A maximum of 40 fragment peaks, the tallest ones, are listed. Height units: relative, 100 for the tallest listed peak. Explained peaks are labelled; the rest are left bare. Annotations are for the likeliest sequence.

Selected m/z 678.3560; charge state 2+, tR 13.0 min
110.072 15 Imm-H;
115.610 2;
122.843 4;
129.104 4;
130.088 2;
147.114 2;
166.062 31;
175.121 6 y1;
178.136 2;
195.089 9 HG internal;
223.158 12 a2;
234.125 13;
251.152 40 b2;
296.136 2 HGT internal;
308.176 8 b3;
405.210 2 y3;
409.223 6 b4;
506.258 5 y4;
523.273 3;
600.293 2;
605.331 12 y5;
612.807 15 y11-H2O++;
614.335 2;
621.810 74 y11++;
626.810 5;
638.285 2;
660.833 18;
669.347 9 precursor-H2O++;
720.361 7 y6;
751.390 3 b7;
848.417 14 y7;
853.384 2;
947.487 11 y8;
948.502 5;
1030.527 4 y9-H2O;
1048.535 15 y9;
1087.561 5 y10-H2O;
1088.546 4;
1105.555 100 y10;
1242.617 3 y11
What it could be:
1. IHGTVQDVTTER: 99%
Molecular formula: C56H94N18O21 | Theoretical neutral mass: 1354.6841 Da | Share of listed intensity explained: 78% | Bonds covered: 10 of 11 | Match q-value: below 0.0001 | Measured neutral mass: 1354.697 Da | Residues the ladder does not order: T10-E11

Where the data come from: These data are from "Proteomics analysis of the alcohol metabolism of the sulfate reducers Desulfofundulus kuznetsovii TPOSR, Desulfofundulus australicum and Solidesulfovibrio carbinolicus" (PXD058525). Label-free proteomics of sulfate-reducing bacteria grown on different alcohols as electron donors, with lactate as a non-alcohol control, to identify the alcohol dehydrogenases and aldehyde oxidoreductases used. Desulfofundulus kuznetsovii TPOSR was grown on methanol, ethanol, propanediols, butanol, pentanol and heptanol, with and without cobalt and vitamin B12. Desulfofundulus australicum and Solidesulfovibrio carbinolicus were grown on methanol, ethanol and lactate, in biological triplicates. Recorded for this sample: material: cells; genotype: wild type; treatment: electron donor: methanol; dose: 20 mM; medium: sulfate basal medium with cobalt and vitamin B12; time: mid-exponential phase. Digestion: trypsin. Note that the data were acquired on Orbitrap Exploris 480 with HCD fragmentation.